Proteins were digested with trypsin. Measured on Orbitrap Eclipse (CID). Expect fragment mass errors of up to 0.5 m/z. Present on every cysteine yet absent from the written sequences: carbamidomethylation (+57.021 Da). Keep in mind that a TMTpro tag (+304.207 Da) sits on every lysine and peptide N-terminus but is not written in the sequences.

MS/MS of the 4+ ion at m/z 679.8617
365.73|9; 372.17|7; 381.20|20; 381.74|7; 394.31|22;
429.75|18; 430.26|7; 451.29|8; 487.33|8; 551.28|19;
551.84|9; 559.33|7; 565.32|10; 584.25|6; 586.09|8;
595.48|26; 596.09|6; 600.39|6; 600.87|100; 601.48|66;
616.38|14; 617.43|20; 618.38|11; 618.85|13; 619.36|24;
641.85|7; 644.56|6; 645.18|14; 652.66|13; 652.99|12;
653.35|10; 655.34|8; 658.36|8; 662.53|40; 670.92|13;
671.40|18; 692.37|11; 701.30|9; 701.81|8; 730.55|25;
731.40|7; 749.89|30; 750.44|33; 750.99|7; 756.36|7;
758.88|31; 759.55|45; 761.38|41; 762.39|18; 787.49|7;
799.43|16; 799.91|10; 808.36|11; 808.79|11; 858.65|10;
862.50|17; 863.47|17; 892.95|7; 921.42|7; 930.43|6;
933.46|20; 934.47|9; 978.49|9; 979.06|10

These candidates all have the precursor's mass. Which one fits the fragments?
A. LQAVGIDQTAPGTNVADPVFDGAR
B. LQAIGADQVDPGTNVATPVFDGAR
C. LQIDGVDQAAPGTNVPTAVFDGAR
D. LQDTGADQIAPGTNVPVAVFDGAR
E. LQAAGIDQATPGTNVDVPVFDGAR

B

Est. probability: 0.99
Ion assignments: b(9)++ (600.87); y(7) (761.38); y(15)++ (758.88); y(15)-H2O++ (749.89); b(4) (730.55); y(9) (933.46); b(3) (617.43); y(7)++ (381.20); y(7) isotope (762.39); y(8) (862.50); y(13)++ (652.99); y(16)++ (808.36); b(3) isotope (618.38); y(5) (565.32); b(6) (858.65); y(14)++ (701.30); b(17)++ (978.49); y(9) isotope (934.47); b(5) (787.49); b(4) isotope (731.40); b(3)-NH3 (600.39)